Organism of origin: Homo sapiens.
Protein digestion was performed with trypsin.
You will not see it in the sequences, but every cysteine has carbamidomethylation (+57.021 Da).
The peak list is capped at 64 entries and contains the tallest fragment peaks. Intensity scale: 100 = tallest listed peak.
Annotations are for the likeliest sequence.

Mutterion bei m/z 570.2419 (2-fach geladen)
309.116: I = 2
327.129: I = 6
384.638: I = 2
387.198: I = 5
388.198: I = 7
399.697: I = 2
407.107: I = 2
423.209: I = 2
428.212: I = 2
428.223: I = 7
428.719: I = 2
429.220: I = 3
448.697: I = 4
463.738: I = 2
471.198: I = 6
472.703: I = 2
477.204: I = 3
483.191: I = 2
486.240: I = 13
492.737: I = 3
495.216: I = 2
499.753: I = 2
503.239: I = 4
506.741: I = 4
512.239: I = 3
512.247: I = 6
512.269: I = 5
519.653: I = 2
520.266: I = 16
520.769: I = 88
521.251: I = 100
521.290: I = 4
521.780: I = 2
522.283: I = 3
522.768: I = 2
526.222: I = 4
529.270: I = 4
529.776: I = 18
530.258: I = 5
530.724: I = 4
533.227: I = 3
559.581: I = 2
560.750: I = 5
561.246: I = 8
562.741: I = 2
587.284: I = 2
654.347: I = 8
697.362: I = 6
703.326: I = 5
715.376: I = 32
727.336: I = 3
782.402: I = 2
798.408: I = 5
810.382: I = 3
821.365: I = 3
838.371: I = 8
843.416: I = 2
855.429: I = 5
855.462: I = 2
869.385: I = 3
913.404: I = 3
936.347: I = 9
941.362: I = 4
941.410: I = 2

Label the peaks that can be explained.
327.129 = b4-H3PO4 | 428.223 = y8-H3PO4^2 | 448.697 = y7^2 | 477.204 = y8^2 | 492.737 = y9-H3PO4^2 | 512.247 = int(PREE) | 521.251 = prec-H3PO4^2 | 561.246 = prec-H2O^2 | 697.362 = y6-H2O | 715.376 = y6 | 798.408 = y7-H3PO4 | 838.371 = b8-H3PO4 | 855.429 = y8-H3PO4 | 936.347 = b8

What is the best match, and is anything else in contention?
GEGT[Phospho]PREEGK (secure, 99%)

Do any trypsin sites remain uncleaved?
1 missed: after R6.